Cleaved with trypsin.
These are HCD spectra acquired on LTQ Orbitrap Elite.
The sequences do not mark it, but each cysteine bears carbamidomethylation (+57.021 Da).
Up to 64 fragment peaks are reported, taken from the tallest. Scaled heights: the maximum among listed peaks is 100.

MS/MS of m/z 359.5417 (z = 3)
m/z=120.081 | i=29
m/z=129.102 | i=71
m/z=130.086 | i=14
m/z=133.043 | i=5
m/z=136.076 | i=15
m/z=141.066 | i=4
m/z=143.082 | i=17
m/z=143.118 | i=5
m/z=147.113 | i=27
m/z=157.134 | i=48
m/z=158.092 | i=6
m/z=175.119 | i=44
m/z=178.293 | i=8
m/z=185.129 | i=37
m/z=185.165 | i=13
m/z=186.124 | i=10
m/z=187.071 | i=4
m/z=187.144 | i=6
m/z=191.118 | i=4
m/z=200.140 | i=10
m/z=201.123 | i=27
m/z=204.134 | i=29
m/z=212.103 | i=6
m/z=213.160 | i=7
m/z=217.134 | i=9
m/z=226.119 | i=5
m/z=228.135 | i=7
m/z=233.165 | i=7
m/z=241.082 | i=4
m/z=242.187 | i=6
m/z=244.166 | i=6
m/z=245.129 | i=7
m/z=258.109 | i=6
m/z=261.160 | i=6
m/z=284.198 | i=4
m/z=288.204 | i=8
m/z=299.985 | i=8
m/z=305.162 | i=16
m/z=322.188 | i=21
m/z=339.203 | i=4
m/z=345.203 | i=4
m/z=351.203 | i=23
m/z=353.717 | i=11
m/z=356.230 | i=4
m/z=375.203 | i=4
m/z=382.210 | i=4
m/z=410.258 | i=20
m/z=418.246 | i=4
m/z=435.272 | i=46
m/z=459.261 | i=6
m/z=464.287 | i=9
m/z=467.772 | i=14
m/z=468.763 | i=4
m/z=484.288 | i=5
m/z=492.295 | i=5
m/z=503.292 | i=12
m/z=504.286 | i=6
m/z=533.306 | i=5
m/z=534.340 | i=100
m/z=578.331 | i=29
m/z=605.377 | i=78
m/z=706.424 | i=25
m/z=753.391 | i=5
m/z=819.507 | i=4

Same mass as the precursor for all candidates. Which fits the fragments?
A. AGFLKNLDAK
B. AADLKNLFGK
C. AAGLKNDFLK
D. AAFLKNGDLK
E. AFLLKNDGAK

B fits best. For the b and y ions, the match counts are 2 for A, 13 for B, 5 for C, 4 for D and 2 for E.

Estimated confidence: 99%
Fragment annotation: {"147.11": "y1", "204.13": "y2", "351.20": "y3", "464.29": "y4", "578.33": "y5", "706.42": "y6", "353.72": "y6 2+", "819.51": "y7", "410.26": "y7 2+", "467.77": "y8 2+", "503.29": "y9 2+", "143.08": "b2", "258.11": "b3", "129.10": "y1-H2O", "130.09": "y1-NH3", "186.12": "y2-H2O", "345.20": "y6-NH3 2+", "459.26": "y8-NH3 2+", "356.23": "int(LKN)", "375.20": "int(NLF)", "120.08": "F immonium"}